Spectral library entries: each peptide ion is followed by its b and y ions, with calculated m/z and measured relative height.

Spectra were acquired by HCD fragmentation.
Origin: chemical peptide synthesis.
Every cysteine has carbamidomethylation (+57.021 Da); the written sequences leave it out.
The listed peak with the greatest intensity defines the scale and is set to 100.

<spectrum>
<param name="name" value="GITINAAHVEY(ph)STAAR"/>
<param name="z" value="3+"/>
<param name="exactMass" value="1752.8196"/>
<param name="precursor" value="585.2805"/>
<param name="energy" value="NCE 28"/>
<mz>171.11 175.12 246.16 272.16 317.19 418.24 505.27 557.24 592.76 628.28 685.30 741.84 748.30 792.36 877.35 976.41 1113.47 1184.51 1369.59</mz>
<y>24 5 3 17 2 2 4 24 19 17 92 38 6 100 18 23 16 5 1</y>
<ion>"b2" "y1" "y2" "b3" "y3" "y4" "y5" "y9++" "y10++" "y11++" "y12++" "y13++" "y6" "y14++" "y7" "y8" "y9" "y10" "y12"</ion>
</spectrum>

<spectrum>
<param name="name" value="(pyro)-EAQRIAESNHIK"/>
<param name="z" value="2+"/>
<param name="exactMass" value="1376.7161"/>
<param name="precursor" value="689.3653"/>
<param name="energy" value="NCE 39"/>
<mz>147.11 260.20 311.14 326.18 397.26 467.24 559.77 580.32 598.33 651.36 780.40 798.41 867.43 911.49 981.47 1118.53</mz>
<y>14 13 7 2 5 10 16 6 2 10 23 2 13 2 100 13</y>
<ion>"y1" "y2" "b3" "b6++" "y3" "b4" "b10++" "b5" "y5" "b6" "b7" "y7" "b8" "y8" "b9" "b10"</ion>
</spectrum>

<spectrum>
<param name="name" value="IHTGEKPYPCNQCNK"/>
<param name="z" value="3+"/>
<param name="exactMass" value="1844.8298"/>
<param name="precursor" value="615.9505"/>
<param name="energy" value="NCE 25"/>
<mz>147.11 251.15 352.20 460.69 463.74 590.75 654.79 747.83 793.35 798.35 823.32 850.37 866.88 920.37 926.47 1083.43 1180.49</mz>
<y>4 49 6 13 6 4 4 19 2 100 2 4 4 15 4 2 6</y>
<ion>"y1" "b2" "b3" "y7++" "b8++" "y9++" "y10++" "y12++" "b13++" "y13++" "y6" "b14++" "y14++" "y7" "b8" "y8" "y9"</ion>
</spectrum>

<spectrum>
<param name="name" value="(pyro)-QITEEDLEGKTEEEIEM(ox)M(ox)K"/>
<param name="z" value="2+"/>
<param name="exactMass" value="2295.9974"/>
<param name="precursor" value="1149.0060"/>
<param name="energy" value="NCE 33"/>
<mz>147.11 225.12 294.15 326.17 441.18 455.21 570.23 584.26 650.29 678.80 683.31 699.28 743.33 799.87 812.37 941.41 998.43 1070.44 1171.49 1227.57 1299.58 1356.62 1485.66 1614.70 1727.79 1856.83</mz>
<y>21 8 50 89 42 81 36 48 4 7 17 100 4 11 34 20 4 6 20 12 4 34 21 14 4 4</y>
<ion>"y1" "b2" "y2" "b3" "y3" "b4" "y4" "b5" "y10++" "y11++" "y5" "b6" "y12++" "y13++" "b7" "b8" "b9" "y8" "y9" "b11" "y10" "b12" "b13" "b14" "b15" "b16"</ion>
</spectrum>